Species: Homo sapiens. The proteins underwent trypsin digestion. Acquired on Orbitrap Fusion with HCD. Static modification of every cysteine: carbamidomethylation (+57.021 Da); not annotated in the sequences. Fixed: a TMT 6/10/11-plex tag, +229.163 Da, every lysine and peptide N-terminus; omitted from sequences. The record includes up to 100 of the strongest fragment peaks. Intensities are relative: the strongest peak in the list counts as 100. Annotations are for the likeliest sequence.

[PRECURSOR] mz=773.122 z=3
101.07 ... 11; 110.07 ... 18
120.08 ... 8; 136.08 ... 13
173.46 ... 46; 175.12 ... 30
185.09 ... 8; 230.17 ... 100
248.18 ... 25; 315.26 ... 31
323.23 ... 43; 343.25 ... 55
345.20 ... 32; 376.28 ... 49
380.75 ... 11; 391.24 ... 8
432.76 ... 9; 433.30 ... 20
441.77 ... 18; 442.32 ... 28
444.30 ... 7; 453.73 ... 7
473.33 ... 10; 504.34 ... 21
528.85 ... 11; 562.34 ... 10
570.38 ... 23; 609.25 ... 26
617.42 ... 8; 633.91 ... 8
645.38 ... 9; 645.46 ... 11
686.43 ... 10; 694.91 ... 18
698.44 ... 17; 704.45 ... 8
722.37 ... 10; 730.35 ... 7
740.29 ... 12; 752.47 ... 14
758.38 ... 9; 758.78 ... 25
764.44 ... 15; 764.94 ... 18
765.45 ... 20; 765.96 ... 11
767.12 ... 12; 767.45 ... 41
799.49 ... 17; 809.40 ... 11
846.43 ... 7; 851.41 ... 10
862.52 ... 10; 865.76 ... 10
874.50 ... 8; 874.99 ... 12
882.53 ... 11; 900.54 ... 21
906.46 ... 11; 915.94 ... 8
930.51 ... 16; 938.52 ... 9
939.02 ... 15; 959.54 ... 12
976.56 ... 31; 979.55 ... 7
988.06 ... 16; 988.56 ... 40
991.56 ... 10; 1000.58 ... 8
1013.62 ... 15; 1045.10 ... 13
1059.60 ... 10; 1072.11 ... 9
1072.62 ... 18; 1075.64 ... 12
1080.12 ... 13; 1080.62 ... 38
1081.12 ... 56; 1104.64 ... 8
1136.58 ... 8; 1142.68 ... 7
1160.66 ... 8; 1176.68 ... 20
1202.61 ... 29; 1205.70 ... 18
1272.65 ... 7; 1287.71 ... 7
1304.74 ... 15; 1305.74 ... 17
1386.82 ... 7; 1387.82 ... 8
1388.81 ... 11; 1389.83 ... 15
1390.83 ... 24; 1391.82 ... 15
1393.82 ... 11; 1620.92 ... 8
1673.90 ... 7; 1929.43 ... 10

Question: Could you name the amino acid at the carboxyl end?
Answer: That is arginine (R).

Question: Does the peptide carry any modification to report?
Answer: No reportable modification.

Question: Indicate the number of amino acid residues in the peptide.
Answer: Its length is 16 residues.

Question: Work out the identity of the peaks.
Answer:
- y1 +R, 175.12
- y3 +KL, 645.46
- y3++, 323.23
- y4++ +D, 380.75
- y6 +SE, 976.56
- y7 +V, 1075.64
- y8 +T, 1176.68
- y9 +Q, 1304.74
- y13++, 874.50
- y14++ +Q, 938.52
- y15++ +V, 988.06
- b1 +I, 343.25
- b2 +V, 442.32
- b3 +Q, 570.38
- b4 +Q, 698.44
- b5 +T, 799.49
- b6 +T, 900.54
- b7 +L, 1013.62
- y6-NH3, 959.54
- y9-NH3, 1287.71
- y15-NH3++, 979.55
- b6-H2O, 882.53
- a1, 315.26
- prec-H2O+++, 767.12
- prec-NH3+++, 767.45
- imm(Q), 101.07
- cleaved tag, 230.17
- y13++ isotope, 874.99
- y14++ isotope, 939.02
- y9 isotope, 1305.74

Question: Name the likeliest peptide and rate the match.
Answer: IVQQTTLQTVSEDKLR
Probability correct: 99%
Alternative assignments: none

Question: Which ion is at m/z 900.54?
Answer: m/z 900.54 is identified as b6, representing the first 6 residues (IVQQTT), charge 1+.

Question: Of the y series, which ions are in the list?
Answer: y1, y3, y4, y6, y7, y8, y9, y13, y14 and y15.

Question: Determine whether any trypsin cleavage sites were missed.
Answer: Count: 1. Location: after K14.

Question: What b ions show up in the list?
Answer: b1, b2, b3, b4, b5, b6 and b7.